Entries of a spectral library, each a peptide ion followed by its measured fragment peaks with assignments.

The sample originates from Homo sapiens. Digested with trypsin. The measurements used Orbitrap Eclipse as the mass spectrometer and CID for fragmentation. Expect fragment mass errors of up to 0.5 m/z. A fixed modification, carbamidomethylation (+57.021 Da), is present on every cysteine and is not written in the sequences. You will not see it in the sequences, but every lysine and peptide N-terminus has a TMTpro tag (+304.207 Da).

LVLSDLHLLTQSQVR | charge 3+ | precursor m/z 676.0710
Mz 251.17 Int 5
Mz 364.26 Int 4
Mz 390.28 Int 4 <a1>
Mz 418.33 Int 14 <b1>
Mz 451.31 Int 9
Mz 475.35 Int 5
Mz 489.31 Int 9 <y4>
Mz 517.39 Int 4 <b2>
Mz 518.55 Int 2
Mz 527.89 Int 12
Mz 532.60 Int 5
Mz 541.69 Int 79 <b7(2+) or y9(2+)>
Mz 542.44 Int 25
Mz 561.35 Int 2
Mz 563.36 Int 2
Mz 570.66 Int 3
Mz 576.86 Int 2
Mz 579.33 Int 5
Mz 580.53 Int 5
Mz 584.55 Int 5
Mz 589.24 Int 31
Mz 590.10 Int 4
Mz 598.15 Int 100 <y10(2+)>
Mz 599.00 Int 21
Mz 600.21 Int 2
Mz 608.45 Int 2
Mz 614.40 Int 11
Mz 617.34 Int 13 <y5>
Mz 618.33 Int 4 <y5 13C>
Mz 619.69 Int 4
Mz 623.49 Int 2
Mz 626.64 Int 2
Mz 630.54 Int 4 <b3>
Mz 632.34 Int 15
Mz 633.54 Int 3
Mz 637.52 Int 3
Mz 638.54 Int 4
Mz 640.96 Int 6
Mz 643.03 Int 3
Mz 644.00 Int 4
Mz 646.37 Int 8
Mz 647.10 Int 4
Mz 648.44 Int 43
Mz 649.50 Int 3
Mz 650.38 Int 3
Mz 652.81 Int 3
Mz 655.03 Int 33 <b9(2+)>
Mz 656.09 Int 3
Mz 658.45 Int 29
Mz 659.48 Int 5
Mz 660.59 Int 5
Mz 661.57 Int 3
Mz 663.79 Int 7
Mz 664.64 Int 5
Mz 666.66 Int 5
Mz 684.68 Int 4
Mz 696.55 Int 11 <b10-H2O(2+)>
Mz 705.64 Int 8 <b10(2+)>
Mz 706.47 Int 4
Mz 708.32 Int 8
Mz 714.58 Int 3
Mz 717.64 Int 4
Mz 718.40 Int 36 <y6>
Mz 719.39 Int 8 <y6 13C>
Mz 720.41 Int 2
Mz 731.59 Int 2
Mz 743.50 Int 2
Mz 750.20 Int 3
Mz 751.45 Int 4
Mz 758.74 Int 2
Mz 760.64 Int 8
Mz 769.62 Int 5
Mz 780.38 Int 4
Mz 787.76 Int 3
Mz 796.50 Int 3
Mz 799.10 Int 3
Mz 803.85 Int 2
Mz 813.21 Int 6
Mz 814.48 Int 3
Mz 831.45 Int 62 <y7>
Mz 832.49 Int 72 <b5>
Mz 833.51 Int 14 <b5 13C>
Mz 846.82 Int 2
Mz 868.15 Int 4
Mz 877.00 Int 6
Mz 887.95 Int 5
Mz 917.40 Int 2
Mz 918.34 Int 3
Mz 926.61 Int 13 <b14(2+)>
Mz 927.61 Int 4
Mz 933.25 Int 4
Mz 934.20 Int 6
Mz 935.21 Int 5
Mz 936.36 Int 9
Mz 944.56 Int 40 <y8>
Mz 945.57 Int 48 <b6>
Mz 946.62 Int 10 <b6 13C>
Mz 969.70 Int 5
Mz 1081.56 Int 5 <y9>
Mz 1082.59 Int 3
Reliability: very strong

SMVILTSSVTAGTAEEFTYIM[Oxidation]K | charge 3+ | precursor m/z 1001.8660
Mz 451.30 Int 50 <y1>
Mz 598.39 Int 57 <y2>
Mz 602.80 Int 30
Mz 653.50 Int 21
Mz 689.09 Int 61 <b11-H2O(2+)>
Mz 711.39 Int 86 <y3>
Mz 712.46 Int 19 <y3 13C>
Mz 735.45 Int 27 <b4>
Mz 764.42 Int 26
Mz 767.65 Int 29
Mz 777.08 Int 37 <b13(2+) or y10(2+)>
Mz 786.22 Int 65
Mz 803.47 Int 83
Mz 836.38 Int 18
Mz 848.44 Int 28 <b5>
Mz 854.37 Int 20
Mz 857.43 Int 56
Mz 858.36 Int 23
Mz 863.47 Int 21
Mz 868.05 Int 24
Mz 874.55 Int 67 <y4>
Mz 876.78 Int 19
Mz 883.39 Int 22
Mz 886.21 Int 25
Mz 887.38 Int 33
Mz 888.45 Int 26
Mz 893.73 Int 19
Mz 899.43 Int 20
Mz 903.40 Int 24
Mz 910.56 Int 34
Mz 916.83 Int 39
Mz 918.86 Int 19
Mz 930.61 Int 29
Mz 932.42 Int 22
Mz 936.42 Int 36
Mz 941.72 Int 28 <b16(2+)>
Mz 945.52 Int 19
Mz 949.63 Int 41 <b6>
Mz 952.26 Int 27
Mz 957.62 Int 20 <y5-H2O>
Mz 965.80 Int 25
Mz 968.90 Int 39
Mz 970.56 Int 27
Mz 971.78 Int 22
Mz 972.67 Int 21
Mz 973.57 Int 46
Mz 975.65 Int 53 <y5>
Mz 976.62 Int 32 <y5 13C>
Mz 980.85 Int 53
Mz 983.66 Int 51
Mz 984.43 Int 24
Mz 1015.19 Int 21 <b17(2+)>
Mz 1017.54 Int 21
Mz 1022.83 Int 25
Mz 1033.69 Int 26
Mz 1041.69 Int 24
Mz 1044.19 Int 21
Mz 1047.98 Int 21
Mz 1056.72 Int 43 <b18-H2O(2+)>
Mz 1065.81 Int 50 <b18(2+)>
Mz 1070.80 Int 20
Mz 1073.81 Int 22
Mz 1074.66 Int 28
Mz 1083.88 Int 19
Mz 1100.40 Int 23
Mz 1107.59 Int 33
Mz 1109.65 Int 56
Mz 1112.67 Int 19
Mz 1122.55 Int 40 <y6>
Mz 1123.67 Int 22
Mz 1131.70 Int 37
Mz 1132.61 Int 35
Mz 1137.97 Int 100
Mz 1138.64 Int 95
Mz 1146.26 Int 23
Mz 1184.85 Int 19
Mz 1185.61 Int 22
Mz 1187.68 Int 23
Mz 1188.65 Int 21
Mz 1202.72 Int 36
Mz 1203.81 Int 76 <b20(2+)>
Mz 1204.69 Int 35
Mz 1205.54 Int 20
Mz 1208.56 Int 28
Mz 1209.54 Int 20
Mz 1214.69 Int 20
Mz 1222.91 Int 21 <b9>
Mz 1241.26 Int 19 <y20(2+)>
Mz 1251.83 Int 20 <y7>
Mz 1259.87 Int 19
Mz 1267.97 Int 30
Mz 1277.20 Int 52 <b21(2+)>
Mz 1323.78 Int 26 <b10>
Mz 1376.69 Int 31
Mz 1380.65 Int 32 <y8>
Mz 1394.72 Int 20 <b11>
Mz 1424.49 Int 21
Mz 1425.34 Int 19
Mz 1433.75 Int 29 <y9-H2O or b12-H2O>
Mz 1552.82 Int 20 <y10 or b13>
Reliability: very strong

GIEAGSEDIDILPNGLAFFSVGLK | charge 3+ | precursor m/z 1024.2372
Mz 451.33 Int 42 <y1>
Mz 452.34 Int 10 <y1 13C>
Mz 453.23 Int 5
Mz 564.47 Int 26 <y2>
Mz 565.39 Int 9 <y2 13C>
Mz 566.36 Int 6
Mz 589.04 Int 16 <b9(2+)>
Mz 600.37 Int 5
Mz 603.42 Int 5 <y3-H2O>
Mz 604.39 Int 10 <b3>
Mz 621.42 Int 80 <y3>
Mz 622.44 Int 34 <y3 13C>
Mz 646.53 Int 12 <b10(2+)>
Mz 675.41 Int 6 <b4>
Mz 703.08 Int 29 <b11(2+)>
Mz 704.06 Int 7
Mz 720.53 Int 20 <y4>
Mz 721.57 Int 6 <y4 13C>
Mz 747.43 Int 9
Mz 759.69 Int 19 <b12(2+)>
Mz 768.63 Int 8 <y12-H2O(2+)>
Mz 777.76 Int 63 <y12(2+)>
Mz 778.59 Int 16
Mz 807.53 Int 27 <y5>
Mz 808.55 Int 20
Mz 809.55 Int 7
Mz 817.49 Int 5
Mz 833.86 Int 12 <y13(2+)>
Mz 834.66 Int 26
Mz 860.46 Int 6
Mz 861.53 Int 5
Mz 893.72 Int 10 <b15(2+)>
Mz 894.52 Int 7
Mz 915.50 Int 13
Mz 916.51 Int 10
Mz 941.69 Int 5
Mz 948.46 Int 15 <b7 or y15(2+)>
Mz 949.54 Int 10
Mz 950.60 Int 12
Mz 954.63 Int 21 <y6>
Mz 955.57 Int 13 <y6 13C>
Mz 968.44 Int 5
Mz 984.58 Int 7
Mz 985.89 Int 25 <b17(2+)>
Mz 986.66 Int 9
Mz 989.63 Int 5
Mz 990.58 Int 8
Mz 991.55 Int 11
Mz 1006.66 Int 13
Mz 1012.87 Int 8
Mz 1050.88 Int 7
Mz 1059.41 Int 31 <b18(2+)>
Mz 1060.24 Int 18
Mz 1063.46 Int 8 <b8>
Mz 1064.54 Int 5 <b8 13C>
Mz 1101.67 Int 17 <y7>
Mz 1102.62 Int 14 <y7 13C>
Mz 1103.63 Int 15
Mz 1104.59 Int 14
Mz 1133.22 Int 60
Mz 1134.35 Int 6
Mz 1167.44 Int 6
Mz 1168.20 Int 8
Mz 1172.69 Int 11 <y8>
Mz 1173.78 Int 8 <y8 13C>
Mz 1176.63 Int 26 <b9>
Mz 1177.64 Int 11 <b9 13C>
Mz 1178.68 Int 7
Mz 1202.30 Int 5
Mz 1203.31 Int 5
Mz 1208.77 Int 6
Mz 1216.97 Int 36 <b21-H2O(2+)>
Mz 1217.79 Int 31
Mz 1225.98 Int 7
Mz 1226.66 Int 5
Mz 1234.88 Int 8
Mz 1245.85 Int 7
Mz 1254.05 Int 5
Mz 1254.94 Int 38
Mz 1256.10 Int 7
Mz 1272.66 Int 20
Mz 1291.64 Int 13 <b10>
Mz 1292.63 Int 11 <b10 13C>
Mz 1310.58 Int 6
Mz 1311.41 Int 46
Mz 1312.28 Int 8
Mz 1313.53 Int 6
Mz 1404.75 Int 48 <b11>
Mz 1405.74 Int 53 <b11 13C>
Mz 1406.76 Int 18
Mz 1499.81 Int 6 <b12-H2O>
Mz 1500.86 Int 5 <b12-H2O 13C>
Mz 1517.83 Int 77 <b12>
Mz 1518.82 Int 100
Mz 1519.83 Int 34
Mz 1520.80 Int 7
Mz 1553.91 Int 21 <y12>
Mz 1554.90 Int 32
Mz 1555.92 Int 14
Mz 1970.97 Int 6
Reliability: very strong